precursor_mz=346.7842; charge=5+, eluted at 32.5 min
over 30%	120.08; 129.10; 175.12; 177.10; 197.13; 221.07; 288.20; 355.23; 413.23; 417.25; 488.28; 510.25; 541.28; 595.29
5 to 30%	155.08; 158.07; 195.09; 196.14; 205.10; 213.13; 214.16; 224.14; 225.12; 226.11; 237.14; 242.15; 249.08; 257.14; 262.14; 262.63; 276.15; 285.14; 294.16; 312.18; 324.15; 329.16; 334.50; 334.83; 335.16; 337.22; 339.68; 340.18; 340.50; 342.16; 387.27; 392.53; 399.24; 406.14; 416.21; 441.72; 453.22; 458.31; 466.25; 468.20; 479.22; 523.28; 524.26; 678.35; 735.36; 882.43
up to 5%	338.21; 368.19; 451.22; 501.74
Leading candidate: QLLEAGVHFGHQTHR (0.99)
Formula: C76H116N26O21
Calculated mass: 1728.8808 Da
Matched intensity: 57%
Bond coverage: 12 of 14
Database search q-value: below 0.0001
From protein: Small ribosomal subunit protein uS2 (rpsB, Q57CX7)
Neutral mass: 1728.885 Da
Order taken from the database: Q1-L2, G6-V7
Fragment matches:
int. FG-CO	177.10
y1	175.12
Imm-F	120.08
y4	541.28
y3	413.23
b3	355.23
y8^2	510.25
y7^2	441.72
a2	214.16
y6	735.36
y8^3	340.50
b2	242.15
b2-H2O	224.14
int. FG	205.10
y5^2	339.68
int. HF	285.14
y2	312.18
y10^3	392.53
int. HF-CO	257.14
y7	882.43
y11^3	416.21
b3-H2O	337.22
y4-NH3^2	262.63
y4-NH3	524.26
int. GVH	294.16
b2-NH3	225.12
y4-H2O^2	262.14
y5	678.35
int. GH	195.09
int. HFG	342.16
int. HFGH	479.22
y4-H2O	523.28
int. VH	237.14
y6^2	368.19
y8-NH3^2	501.74
b3-NH3	338.21

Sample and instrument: The biological material was derived from Brucella abortus. Sample conditions: strain: 104-M; material: cells. For digestion, trypsin was used. Instrument | Q Exactive.